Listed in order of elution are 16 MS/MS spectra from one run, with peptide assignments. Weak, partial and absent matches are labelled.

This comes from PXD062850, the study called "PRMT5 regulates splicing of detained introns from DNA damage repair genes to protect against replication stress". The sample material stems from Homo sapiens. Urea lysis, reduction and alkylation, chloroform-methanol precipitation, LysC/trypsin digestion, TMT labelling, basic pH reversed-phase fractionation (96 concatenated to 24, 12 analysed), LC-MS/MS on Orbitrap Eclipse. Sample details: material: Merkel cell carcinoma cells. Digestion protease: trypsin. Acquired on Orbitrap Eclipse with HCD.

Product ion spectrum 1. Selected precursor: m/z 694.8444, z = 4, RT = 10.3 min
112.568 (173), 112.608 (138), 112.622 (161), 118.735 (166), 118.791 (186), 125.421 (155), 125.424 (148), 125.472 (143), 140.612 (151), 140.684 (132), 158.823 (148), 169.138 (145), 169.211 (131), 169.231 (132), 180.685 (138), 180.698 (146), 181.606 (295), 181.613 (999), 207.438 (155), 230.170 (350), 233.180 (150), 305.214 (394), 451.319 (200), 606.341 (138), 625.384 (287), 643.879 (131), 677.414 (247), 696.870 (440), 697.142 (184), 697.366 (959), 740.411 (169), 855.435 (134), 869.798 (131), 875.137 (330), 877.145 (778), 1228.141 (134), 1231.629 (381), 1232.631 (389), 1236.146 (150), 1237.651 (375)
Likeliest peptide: no confident match

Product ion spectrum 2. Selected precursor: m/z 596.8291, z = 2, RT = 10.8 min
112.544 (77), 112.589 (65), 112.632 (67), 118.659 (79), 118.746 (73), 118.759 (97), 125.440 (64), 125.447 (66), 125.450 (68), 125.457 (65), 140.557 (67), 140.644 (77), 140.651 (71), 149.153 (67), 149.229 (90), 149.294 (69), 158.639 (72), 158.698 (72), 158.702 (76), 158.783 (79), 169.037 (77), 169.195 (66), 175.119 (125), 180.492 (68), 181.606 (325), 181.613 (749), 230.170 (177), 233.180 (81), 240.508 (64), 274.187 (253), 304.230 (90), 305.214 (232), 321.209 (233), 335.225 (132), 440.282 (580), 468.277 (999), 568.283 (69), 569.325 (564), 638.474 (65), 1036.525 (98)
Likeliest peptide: no peptide assigned

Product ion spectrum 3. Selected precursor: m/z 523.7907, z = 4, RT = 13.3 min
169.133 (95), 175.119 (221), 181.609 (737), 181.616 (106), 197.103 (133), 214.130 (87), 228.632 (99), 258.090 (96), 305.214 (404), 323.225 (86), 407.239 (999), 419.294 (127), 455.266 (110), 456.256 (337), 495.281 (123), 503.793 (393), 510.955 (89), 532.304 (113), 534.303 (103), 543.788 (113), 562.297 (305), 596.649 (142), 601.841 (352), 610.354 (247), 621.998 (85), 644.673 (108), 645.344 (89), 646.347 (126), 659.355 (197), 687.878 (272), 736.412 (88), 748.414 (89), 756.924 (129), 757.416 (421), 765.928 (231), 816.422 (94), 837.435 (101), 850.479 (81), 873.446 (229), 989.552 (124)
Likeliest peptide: no confident match

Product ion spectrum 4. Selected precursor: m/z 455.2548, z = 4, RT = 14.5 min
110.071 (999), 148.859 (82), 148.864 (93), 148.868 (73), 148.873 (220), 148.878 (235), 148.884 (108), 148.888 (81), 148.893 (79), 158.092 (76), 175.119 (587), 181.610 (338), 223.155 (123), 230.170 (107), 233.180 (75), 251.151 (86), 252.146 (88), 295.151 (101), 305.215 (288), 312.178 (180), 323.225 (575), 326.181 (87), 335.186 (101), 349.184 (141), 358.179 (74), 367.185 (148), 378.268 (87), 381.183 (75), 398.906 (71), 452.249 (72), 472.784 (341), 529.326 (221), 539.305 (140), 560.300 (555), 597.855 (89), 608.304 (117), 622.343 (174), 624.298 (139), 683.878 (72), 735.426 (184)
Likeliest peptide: no peptide assigned

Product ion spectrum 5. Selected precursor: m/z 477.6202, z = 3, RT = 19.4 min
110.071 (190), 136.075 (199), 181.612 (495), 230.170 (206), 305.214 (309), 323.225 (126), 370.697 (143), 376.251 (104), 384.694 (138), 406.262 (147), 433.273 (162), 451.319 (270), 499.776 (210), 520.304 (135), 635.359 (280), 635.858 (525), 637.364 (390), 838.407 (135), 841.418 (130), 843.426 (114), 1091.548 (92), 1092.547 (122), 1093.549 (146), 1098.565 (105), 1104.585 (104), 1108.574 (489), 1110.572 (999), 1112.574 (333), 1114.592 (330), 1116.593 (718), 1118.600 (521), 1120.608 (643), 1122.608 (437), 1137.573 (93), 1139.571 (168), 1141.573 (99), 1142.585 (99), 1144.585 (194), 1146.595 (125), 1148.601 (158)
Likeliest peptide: no confident match

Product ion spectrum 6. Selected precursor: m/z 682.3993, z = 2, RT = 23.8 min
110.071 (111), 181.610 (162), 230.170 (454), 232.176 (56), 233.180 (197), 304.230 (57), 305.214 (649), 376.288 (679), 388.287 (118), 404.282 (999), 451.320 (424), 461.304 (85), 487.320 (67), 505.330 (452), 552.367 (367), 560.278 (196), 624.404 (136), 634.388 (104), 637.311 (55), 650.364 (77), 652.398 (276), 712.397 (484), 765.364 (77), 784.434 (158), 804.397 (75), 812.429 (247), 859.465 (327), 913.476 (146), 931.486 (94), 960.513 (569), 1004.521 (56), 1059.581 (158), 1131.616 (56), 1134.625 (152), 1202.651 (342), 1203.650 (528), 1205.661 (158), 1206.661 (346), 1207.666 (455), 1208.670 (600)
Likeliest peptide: no peptide assigned

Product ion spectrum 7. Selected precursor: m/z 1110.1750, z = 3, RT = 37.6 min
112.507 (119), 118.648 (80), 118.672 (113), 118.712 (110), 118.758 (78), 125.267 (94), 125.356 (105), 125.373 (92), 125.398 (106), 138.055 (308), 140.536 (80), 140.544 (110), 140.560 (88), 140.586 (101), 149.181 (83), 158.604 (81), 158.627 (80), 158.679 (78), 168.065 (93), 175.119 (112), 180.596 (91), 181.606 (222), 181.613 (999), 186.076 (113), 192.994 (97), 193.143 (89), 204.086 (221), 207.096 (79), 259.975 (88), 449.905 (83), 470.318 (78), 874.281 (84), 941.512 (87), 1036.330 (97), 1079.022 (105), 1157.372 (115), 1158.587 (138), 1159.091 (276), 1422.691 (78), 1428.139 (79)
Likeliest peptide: no peptide assigned

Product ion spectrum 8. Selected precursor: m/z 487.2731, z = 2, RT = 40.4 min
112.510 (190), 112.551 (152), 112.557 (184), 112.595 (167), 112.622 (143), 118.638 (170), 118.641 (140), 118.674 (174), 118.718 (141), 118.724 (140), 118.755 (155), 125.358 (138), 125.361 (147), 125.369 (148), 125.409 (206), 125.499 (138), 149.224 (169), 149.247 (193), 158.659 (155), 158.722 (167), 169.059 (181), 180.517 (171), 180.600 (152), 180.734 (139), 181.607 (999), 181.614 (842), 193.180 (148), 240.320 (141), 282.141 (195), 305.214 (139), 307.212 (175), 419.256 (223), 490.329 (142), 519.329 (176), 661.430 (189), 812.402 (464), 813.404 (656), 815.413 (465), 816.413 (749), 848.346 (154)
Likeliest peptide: unassigned

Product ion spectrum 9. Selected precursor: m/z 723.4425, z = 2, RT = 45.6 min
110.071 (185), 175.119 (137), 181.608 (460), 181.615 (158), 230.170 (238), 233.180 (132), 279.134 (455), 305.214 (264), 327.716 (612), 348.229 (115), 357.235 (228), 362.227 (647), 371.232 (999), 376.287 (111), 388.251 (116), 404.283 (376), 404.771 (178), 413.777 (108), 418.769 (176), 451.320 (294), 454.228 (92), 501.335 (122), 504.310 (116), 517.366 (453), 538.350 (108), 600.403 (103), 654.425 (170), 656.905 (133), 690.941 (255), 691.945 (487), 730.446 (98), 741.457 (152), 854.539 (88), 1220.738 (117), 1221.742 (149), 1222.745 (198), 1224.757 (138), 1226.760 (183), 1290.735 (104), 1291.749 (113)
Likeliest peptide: no reliable match

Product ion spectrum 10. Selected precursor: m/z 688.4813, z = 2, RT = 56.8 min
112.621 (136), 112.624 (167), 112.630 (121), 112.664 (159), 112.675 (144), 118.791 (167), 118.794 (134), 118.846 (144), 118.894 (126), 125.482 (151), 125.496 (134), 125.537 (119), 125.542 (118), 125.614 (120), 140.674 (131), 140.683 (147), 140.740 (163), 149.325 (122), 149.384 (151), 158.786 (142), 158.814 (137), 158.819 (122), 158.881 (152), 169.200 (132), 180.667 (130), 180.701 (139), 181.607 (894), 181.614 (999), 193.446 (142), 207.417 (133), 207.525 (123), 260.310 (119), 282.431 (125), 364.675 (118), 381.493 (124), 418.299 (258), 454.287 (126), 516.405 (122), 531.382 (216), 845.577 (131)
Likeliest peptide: no peptide assigned

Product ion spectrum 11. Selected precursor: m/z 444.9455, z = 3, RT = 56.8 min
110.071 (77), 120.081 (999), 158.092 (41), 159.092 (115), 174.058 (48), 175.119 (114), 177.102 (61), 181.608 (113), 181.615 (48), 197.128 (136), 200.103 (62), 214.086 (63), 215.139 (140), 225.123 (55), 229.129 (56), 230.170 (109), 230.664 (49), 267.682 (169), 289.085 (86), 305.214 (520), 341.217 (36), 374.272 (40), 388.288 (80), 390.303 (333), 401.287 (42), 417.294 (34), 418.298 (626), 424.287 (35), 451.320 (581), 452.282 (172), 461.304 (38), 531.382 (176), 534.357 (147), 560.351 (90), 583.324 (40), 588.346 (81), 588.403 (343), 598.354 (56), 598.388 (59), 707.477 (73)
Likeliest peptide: no peptide assigned

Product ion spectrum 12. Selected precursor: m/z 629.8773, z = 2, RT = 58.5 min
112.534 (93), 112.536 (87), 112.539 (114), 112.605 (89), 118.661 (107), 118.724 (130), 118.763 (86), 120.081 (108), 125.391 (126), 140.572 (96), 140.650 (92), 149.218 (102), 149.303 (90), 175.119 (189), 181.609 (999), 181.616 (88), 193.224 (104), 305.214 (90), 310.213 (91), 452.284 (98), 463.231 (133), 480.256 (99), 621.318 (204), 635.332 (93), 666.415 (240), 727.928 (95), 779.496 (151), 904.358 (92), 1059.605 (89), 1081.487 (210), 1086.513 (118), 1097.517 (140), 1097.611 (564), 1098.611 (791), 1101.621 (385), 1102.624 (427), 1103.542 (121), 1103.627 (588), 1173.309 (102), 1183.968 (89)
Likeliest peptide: [TMTpro]-FITIFGTR
Chance of being right: 0.65
Labelled peaks: 120.081: Imm-F | 175.119: y1 | 305.214: cleaved tag | 452.284: b1 | 463.231: y4-NH3 | 480.256: y4 | 666.415: b3 | 779.496: b4

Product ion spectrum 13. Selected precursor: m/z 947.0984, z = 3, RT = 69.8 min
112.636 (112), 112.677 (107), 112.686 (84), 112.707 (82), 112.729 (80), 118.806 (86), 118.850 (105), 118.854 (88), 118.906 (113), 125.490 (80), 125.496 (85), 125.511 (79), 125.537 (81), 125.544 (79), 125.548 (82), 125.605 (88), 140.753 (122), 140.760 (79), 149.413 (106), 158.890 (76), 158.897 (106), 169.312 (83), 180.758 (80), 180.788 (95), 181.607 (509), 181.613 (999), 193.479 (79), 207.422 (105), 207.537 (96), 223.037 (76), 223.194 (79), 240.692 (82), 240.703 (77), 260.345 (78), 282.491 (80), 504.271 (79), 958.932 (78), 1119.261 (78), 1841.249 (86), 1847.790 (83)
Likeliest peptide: none found

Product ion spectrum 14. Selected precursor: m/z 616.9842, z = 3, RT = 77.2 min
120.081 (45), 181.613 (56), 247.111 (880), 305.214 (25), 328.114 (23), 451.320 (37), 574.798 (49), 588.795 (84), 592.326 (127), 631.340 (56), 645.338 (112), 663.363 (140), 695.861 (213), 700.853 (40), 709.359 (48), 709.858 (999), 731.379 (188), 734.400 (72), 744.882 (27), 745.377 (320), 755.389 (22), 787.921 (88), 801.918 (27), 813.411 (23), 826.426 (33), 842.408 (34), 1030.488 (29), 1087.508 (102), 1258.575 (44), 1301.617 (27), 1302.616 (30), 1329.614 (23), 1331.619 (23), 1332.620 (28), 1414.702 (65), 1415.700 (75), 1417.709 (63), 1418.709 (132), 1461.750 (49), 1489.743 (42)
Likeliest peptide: [TMTpro]-TGGGAEVSPQTQQER
Chance of being right: 0.55
Labelled peaks: 305.214: cleaved tag | 1329.614: y12 | 1417.709: b12

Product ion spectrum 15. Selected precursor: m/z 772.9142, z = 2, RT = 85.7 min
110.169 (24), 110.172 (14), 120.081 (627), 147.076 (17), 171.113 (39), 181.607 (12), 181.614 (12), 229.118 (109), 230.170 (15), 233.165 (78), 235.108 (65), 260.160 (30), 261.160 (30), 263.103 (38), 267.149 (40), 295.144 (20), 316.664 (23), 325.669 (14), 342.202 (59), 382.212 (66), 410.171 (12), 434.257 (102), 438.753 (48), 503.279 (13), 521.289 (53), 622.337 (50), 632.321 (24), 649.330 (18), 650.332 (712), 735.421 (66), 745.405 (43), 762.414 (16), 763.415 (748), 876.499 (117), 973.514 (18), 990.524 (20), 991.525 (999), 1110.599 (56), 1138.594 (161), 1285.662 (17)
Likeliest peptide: unassigned

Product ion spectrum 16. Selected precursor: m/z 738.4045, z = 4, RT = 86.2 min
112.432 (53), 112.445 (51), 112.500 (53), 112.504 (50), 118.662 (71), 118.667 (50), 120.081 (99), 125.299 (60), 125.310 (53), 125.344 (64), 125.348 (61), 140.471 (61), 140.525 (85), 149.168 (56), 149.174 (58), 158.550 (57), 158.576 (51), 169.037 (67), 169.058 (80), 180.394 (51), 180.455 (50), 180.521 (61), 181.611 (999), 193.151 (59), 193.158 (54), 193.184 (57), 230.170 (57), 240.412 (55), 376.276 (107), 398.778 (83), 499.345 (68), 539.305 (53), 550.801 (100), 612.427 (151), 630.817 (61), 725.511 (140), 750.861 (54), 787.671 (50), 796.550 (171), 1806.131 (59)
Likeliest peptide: none found